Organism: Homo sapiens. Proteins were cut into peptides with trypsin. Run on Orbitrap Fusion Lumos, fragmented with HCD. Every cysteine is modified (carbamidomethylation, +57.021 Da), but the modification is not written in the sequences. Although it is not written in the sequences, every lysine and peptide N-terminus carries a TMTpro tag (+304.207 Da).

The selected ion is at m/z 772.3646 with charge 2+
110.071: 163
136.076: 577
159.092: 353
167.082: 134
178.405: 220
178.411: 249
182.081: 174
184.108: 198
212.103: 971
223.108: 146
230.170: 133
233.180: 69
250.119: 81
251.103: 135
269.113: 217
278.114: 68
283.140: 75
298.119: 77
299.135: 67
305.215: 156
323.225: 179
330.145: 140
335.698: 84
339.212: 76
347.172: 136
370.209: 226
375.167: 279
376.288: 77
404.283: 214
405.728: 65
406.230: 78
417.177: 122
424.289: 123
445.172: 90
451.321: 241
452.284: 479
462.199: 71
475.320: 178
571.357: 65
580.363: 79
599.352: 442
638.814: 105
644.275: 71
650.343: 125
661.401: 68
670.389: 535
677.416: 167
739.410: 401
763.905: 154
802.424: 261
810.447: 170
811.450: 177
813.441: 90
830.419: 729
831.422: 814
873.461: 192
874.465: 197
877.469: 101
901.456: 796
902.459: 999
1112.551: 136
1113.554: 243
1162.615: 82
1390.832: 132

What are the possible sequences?
FFACAPNYSY - firm

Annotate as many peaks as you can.
b5 901.456
b4 830.419
imm Y 136.076
b3 670.389
b1 452.284
b2 599.352
int. PNY 375.167
a4 802.424
y2 269.113
a5 iso1 874.465
a5 873.461
y1 182.081
tag ion 305.215
b7 1112.551
y2-H2O 251.103
a1 424.289
int. APN 283.140
int. PNYS 462.199
a2 571.357

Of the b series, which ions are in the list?
b1, b2, b3, b4, b5 and b7.

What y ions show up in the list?
y1 and y2.